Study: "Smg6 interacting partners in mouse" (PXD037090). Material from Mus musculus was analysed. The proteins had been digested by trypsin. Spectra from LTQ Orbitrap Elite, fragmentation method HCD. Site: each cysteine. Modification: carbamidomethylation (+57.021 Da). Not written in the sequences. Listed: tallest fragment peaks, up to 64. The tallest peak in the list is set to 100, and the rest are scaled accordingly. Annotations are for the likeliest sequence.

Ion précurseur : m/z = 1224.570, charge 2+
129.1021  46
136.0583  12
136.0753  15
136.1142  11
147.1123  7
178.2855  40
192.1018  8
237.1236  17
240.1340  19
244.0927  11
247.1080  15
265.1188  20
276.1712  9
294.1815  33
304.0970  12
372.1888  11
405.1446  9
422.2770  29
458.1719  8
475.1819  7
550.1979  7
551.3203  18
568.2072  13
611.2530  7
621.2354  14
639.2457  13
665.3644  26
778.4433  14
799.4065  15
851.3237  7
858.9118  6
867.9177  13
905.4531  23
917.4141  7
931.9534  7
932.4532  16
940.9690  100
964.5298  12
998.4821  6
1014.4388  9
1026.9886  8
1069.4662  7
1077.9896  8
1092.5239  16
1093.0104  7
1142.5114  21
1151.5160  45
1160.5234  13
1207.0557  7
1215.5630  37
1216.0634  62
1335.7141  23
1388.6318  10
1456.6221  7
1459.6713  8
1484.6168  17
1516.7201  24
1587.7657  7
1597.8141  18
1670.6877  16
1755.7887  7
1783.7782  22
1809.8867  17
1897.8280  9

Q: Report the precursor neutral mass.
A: The calculation (m/z − 1.00728) × 2 returns 2447.125 Da.

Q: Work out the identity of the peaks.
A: y15²⁺ = 940.9690; precursor-NH3²⁺ = 1216.0634; y1-H2O = 129.1021; b19²⁺ = 1151.5160; precursor-H2O²⁺ = 1215.5630; y2 = 294.1815; y3 = 422.2770; y5 = 665.3644; y10 = 1335.7141; y14²⁺ = 905.4531; b15 = 1783.7782; b19-H2O²⁺ = 1142.5114; b2 = 265.1188; y12 = 1597.8141; y4 = 551.3203; b13 = 1484.6168; y14 = 1809.8867; a2 = 237.1236; y15-NH3²⁺ = 932.4532; y18²⁺ = 1092.5239; b14 = 1670.6877; y12²⁺ = 799.4065; imm(Y) = 136.0753; b2-H2O = 247.1080; y6 = 778.4433; b6-H2O = 621.2354; b6 = 639.2457; b5 = 568.2072; internal-MGD = 304.0970; y7 = 964.5298; internal-NEK = 372.1888; internal-NE = 244.0927; b16 = 1897.8280; y2-H2O = 276.1712; internal-TMGD = 405.1446; b18²⁺ = 1077.9896; y17²⁺ = 1026.9886; a6 = 611.2530; internal-PDFD = 475.1819; b8 = 851.3237; y15-H2O²⁺ = 931.9534; a13 = 1456.6221; b18-NH3²⁺ = 1069.4662; y1 = 147.1123; b5-H2O = 550.1979; a15 = 1755.7887; y16²⁺ = 998.4821

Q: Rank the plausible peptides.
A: YTMGDAPDFDRSQWLNEKFK
ID confidence: 99%

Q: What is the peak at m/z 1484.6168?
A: Ion: b13. m/z: 1484.6168. Corresponds to the first 13 residues (YTMGDAPDFDRSQ), charge 1+.

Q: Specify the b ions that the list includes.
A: b2, b5, b6, b8, b13, b14, b15, b16, b18 and b19.

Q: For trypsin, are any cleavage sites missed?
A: 2 missed, following R11 and K18.